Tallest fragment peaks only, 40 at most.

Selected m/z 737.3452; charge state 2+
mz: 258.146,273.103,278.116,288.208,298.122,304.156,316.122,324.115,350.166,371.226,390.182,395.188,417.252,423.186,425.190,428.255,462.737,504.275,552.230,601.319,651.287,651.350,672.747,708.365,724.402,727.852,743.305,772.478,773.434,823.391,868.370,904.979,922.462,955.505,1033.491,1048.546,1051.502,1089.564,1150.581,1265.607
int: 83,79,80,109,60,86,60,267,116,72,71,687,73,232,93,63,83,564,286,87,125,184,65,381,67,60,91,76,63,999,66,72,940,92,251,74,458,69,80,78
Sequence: [Gln->pyro-Glu]-QPDVEVDGFSELR
Confidence: 0.99
PTMs: cyclisation to pyroglutamate on the N-terminus
Theoretical neutral mass: 1472.6783 Da
Mass error: -1.7 ppm
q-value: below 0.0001
Source protein: Poly [ADP-ribose] polymerase (Parp1, Q921K2)
Location: 66-78
Species: Mus musculus
Neutral mass: 1472.676 Da
Peak assignments: 288.208 y2; 417.252 y3; 504.275 y4; 651.350 y5; 708.365 y6; 823.391 y7; 922.462 y8; 1051.502 y9; 1150.581 y10; 1265.607 y11; 324.115 b3; 423.186 b4; 552.230 b5; 651.287 b6; 1033.491 y9-H2O

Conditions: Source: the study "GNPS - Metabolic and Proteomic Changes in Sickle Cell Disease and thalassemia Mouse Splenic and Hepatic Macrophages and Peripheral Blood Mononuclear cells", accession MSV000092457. The sample was sourced from Mus musculus. Digestion of the proteins employed trypsin. The instrument used was timsTOF Pro 2.